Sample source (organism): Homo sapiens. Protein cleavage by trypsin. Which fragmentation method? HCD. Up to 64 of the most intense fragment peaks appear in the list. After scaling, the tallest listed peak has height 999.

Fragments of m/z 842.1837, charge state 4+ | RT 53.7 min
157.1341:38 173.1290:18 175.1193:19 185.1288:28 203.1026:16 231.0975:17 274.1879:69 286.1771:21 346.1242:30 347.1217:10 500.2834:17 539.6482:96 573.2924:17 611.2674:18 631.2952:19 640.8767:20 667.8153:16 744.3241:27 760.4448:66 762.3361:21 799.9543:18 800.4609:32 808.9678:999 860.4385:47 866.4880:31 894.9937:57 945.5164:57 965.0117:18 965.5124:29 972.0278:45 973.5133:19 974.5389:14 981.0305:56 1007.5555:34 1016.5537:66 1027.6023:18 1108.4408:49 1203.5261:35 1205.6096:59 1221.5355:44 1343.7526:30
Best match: ALTEDTMSSGDLLAATGDPPAAPRPAFVIPEVR
Match confidence: secure, 99%
Modifications: none; Formula: C147H237N39O49S; Calculated monoisotopic mass: 3364.6973 Da; Mass error: +2.5 ppm; From protein: Regulator of G-protein signaling 3 (RGS3, P49796); Location: 828-860; Protein's organism: Homo sapiens; Order not shown by the fragments: A1-L2, E4-T6, S8-D11, P20-A22, P23-R24, P25-I29, P30-E31
Fragment annotation:
157.1341 38 a2
173.1290 18 unknown
175.1193 19 y1
185.1288 28 b2
203.1026 16 TE-CO internal
231.0975 17 TE internal
274.1879 69 y2
286.1771 21 b3
346.1242 30 TED internal
347.1217 10 SSGD internal
500.2834 17 y4
539.6482 96 y15^3
573.2924 17 unknown
611.2674 18 unknown
631.2952 19 b6
640.8767 20 y11^2
667.8153 16 unknown
744.3241 27 b7-H2O
760.4448 66 y14^2
762.3361 21 b7
799.9543 18 unknown
800.4609 32 y15-NH3^2
808.9678 999 y15^2
860.4385 47 unknown
866.4880 31 y16^2
894.9937 57 y17^2
945.5164 57 y18^2
965.0117 18 unknown
965.5124 29 unknown
972.0278 45 y19-H2O^2
973.5133 19 unknown
974.5389 14 unknown
981.0305 56 y19^2
1007.5555 34 y20-H2O^2
1016.5537 66 y20^2
1027.6023 18 y9
1108.4408 49 b11
1203.5261 35 b12-H2O
1205.6096 59 unknown
1221.5355 44 b12
1343.7526 30 unknown